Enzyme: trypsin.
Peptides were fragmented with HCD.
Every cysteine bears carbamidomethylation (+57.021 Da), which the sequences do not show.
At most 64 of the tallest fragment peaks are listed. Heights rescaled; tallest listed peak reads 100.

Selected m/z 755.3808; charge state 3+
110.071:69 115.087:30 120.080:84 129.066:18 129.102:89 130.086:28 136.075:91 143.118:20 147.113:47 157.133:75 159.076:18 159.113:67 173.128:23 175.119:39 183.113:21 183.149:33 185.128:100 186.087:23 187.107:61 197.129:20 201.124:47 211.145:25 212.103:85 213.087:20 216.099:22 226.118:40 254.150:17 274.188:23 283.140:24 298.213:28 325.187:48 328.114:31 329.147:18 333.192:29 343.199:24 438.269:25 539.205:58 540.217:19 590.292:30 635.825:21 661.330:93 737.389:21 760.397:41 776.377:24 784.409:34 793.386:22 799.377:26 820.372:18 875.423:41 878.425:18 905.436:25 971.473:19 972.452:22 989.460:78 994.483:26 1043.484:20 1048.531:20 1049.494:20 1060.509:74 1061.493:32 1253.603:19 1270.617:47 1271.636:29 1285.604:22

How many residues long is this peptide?
21 amino acid residues.

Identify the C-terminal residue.
K, that is, lysine.

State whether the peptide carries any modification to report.
Negative.

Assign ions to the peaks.
147.113 is y1 +K | 333.192 is y2 +W | 590.292 is y4 +EQ | 661.330 is y5 +A | 760.397 is y6 +V | 875.423 is y7 +D | 989.460 is y8 +N | 1060.509 is y9 +A | 635.825 is y11^2 +PL | 799.377 is y14^2 +PDD | 185.128 is b2 +AL | 298.213 is b3 +L | 994.483 is b10 | 129.102 is y1-H2O | 130.086 is y1-NH3 | 1043.484 is y9-NH3 | 438.269 is b5-H2O | 157.133 is a2 | 283.140 is int APN | 328.114 is int PDD | 329.147 is int NDV | 539.205 is int PNPDD

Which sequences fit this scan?
ALLSAPNPDDPLANDVAEQWK
ID confidence: 99%

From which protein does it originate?
Ubiquitin-conjugating enzyme E2 N (UBE2N, P61088, Homo sapiens), residues 110 to 130.